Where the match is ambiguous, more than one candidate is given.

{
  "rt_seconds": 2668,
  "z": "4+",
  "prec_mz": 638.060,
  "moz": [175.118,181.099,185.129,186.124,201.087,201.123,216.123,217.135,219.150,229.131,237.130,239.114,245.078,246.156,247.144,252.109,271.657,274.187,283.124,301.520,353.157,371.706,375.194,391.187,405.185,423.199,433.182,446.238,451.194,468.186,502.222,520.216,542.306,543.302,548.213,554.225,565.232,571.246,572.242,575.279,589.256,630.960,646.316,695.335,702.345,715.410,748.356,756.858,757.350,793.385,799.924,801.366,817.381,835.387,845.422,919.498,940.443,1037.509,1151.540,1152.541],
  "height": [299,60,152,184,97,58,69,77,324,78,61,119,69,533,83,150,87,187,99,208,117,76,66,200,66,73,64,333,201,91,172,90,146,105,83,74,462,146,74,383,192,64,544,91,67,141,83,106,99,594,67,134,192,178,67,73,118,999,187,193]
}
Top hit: FVKGNSDSLPDTHNPFFAEAEAR
Reliability: confident, 99%
Modified residues: none | Elemental formula: C113H165N31O37 | Share of listed intensity explained: 64% | Cleavages seen: 15 of 22 | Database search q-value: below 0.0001 | Protein match: Acetyl-CoA C-acetyltransferase (OGH68_14165, A0ABY6I6G3) | Location: 123-145
Fragment assignments:
ion	m/z
y_1	175.118
internal KG	186.124
internal AE	201.087
internal SL	201.123
a_2	219.150
b_2-H2O	229.131
internal TH	239.114
y_2	246.156
b_2	247.144
internal HN	252.109
internal THN	353.157
y_3	375.194
y_4	446.238
internal PDTH	451.194
internal DTHN	468.186
y_5	575.279
y_6	646.316
y_12^2	695.335
b_7	748.356
b_14^2	756.858
y_7	793.385
y_14^2	801.366
b_8-H2O	817.381
b_8	835.387
y_8	940.443
y_9	1037.509
y_10	1151.540
b_21^2	1152.541

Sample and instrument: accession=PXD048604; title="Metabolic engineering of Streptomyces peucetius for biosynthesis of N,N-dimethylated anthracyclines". Derived from Streptomyces peucetius subsp. caesius. The industrial Streptomyces peucetius strain G001 was engineered with aclarubicin and rhodomycin pathway genes and a dnrS deletion to produce N,N-dimethylated anthracyclines. Label-free quantitative proteomics of the engineered strain MAG304, grown in E1 medium and harvested after 2, 3 or 4 days, was used to check whether the P450 DoxA is abundant enough. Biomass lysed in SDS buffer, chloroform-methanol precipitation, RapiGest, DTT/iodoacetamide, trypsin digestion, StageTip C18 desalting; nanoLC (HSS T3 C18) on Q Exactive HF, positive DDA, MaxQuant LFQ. Enzymatic digestion was performed using trypsin. Tandem mass spectra were obtained on Q Exactive HF by means of HCD fragmentation.